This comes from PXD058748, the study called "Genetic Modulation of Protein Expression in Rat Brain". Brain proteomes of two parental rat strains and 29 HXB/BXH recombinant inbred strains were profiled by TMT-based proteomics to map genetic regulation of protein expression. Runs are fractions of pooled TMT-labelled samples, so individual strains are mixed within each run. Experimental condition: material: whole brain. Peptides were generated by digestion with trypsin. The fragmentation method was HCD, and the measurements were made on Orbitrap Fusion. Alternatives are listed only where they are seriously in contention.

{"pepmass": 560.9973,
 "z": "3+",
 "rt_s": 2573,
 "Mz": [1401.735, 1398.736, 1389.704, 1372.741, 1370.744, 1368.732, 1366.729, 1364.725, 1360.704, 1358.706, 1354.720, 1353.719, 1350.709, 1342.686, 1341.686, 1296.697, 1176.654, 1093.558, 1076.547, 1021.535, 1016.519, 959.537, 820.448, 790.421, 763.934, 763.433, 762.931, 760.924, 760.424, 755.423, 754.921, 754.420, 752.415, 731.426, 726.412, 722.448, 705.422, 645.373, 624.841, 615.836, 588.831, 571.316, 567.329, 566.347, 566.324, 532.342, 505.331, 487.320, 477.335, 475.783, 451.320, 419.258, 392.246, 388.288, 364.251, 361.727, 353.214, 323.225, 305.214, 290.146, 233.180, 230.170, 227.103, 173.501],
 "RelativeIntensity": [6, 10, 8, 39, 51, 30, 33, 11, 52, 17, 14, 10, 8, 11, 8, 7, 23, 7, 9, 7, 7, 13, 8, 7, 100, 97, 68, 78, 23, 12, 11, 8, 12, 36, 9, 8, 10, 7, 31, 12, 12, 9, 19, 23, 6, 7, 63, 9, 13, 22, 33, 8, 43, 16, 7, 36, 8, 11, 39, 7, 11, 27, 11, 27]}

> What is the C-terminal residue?
Lysine, written K.

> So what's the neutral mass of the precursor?
Taking the proton mass 1.00728 off the m/z and then multiplying by 3 gives 1679.970 Da.

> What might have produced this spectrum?
(tmtpro)-SLPELDRDK(tmtpro) - very high, 99%

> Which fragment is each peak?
{"451.320": "y1", "566.347": "y2", "722.448": "y3", "361.727": "y3++", "475.783": "y5++", "1176.654": "y7", "588.831": "y7++", "645.373": "y8++", "392.246": "b1", "505.331": "b2", "731.426": "b4", "959.537": "b6", "615.836": "b8++", "705.422": "y3-NH3", "353.214": "y3-NH3++", "820.448": "y4-NH3", "487.320": "b2-H2O", "364.251": "a1", "477.335": "a2", "305.214": "cleaved tag"}

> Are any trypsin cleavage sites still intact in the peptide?
After R7; 1 in total.

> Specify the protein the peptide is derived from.
Band 4.1-like protein 1 (Epb41l1, Q9WTP0), residues 639 to 647.

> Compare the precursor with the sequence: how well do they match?
Expected m/z 560.9974; deviation -0.2 ppm.

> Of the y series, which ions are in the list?
y1, y2, y3, y5, y7 and y8.